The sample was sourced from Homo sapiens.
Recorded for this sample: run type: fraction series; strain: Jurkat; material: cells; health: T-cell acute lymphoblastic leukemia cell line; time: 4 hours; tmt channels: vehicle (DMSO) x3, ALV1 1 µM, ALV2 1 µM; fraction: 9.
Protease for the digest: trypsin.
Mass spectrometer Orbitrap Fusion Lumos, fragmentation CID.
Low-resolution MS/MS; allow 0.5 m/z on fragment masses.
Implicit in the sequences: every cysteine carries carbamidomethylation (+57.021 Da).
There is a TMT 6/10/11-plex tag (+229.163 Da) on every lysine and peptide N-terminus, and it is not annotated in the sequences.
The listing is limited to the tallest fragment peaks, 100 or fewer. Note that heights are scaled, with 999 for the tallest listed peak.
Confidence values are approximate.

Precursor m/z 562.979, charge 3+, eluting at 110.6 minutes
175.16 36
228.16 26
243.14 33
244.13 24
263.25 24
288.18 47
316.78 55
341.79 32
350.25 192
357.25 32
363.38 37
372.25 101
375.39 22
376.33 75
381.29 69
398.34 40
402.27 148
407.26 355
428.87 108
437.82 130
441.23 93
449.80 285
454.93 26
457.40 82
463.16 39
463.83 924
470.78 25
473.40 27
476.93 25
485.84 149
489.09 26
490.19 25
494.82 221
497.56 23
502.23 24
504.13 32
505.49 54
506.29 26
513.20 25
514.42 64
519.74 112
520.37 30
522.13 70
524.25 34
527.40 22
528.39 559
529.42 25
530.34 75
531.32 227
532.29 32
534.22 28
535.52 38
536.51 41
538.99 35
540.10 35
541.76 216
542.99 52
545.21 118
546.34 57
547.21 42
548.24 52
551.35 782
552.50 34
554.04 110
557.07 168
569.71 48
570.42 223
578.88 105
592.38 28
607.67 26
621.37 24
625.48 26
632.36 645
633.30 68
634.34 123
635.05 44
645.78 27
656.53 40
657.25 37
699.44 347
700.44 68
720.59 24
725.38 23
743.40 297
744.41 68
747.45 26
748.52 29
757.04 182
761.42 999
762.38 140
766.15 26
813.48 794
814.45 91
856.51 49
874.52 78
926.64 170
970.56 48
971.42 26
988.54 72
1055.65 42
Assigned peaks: 175.16 -> y1 +R | 288.18 -> y2 +I | 402.27 -> y3 +N | 531.32 -> y4 +E | 632.36 -> y5 +T | 761.42 -> y6 +E | 381.29 -> y6^2+ | 874.52 -> y7 +I | 437.82 -> y7^2+ | 988.54 -> y8 +N | 494.82 -> y8^2+ | 457.40 -> b2 +LN | 570.42 -> b3 +L | 699.44 -> b4 +E | 350.25 -> b4^2+ | 813.48 -> b5 +N | 407.26 -> b5^2+ | 926.64 -> b6 +I | 463.83 -> b6^2+ | 1055.65 -> b7 +E | 528.39 -> b7^2+ | 578.88 -> b8^2+ +T | 757.04 -> b11^2+ +ENI | 743.40 -> y6-18 | 372.25 -> y6-18^2+ | 428.87 -> y7-18^2+ | 485.84 -> y8-18^2+ | 634.34 -> b9-18^2+ | 557.07 -> precursor-18^3+ | 532.29 -> y4 13C | 633.30 -> y5 13C | 762.38 -> y6 13C | 814.45 -> b5 13C
Possible identities: {"LNLENIETENIR": 0.99}
Formula: C69[13C]4H124N19[15N]O25; Explained intensity: 67%; Source protein: Centromere-associated protein E (CENPE, Q02224); Protein positions: 1658-1669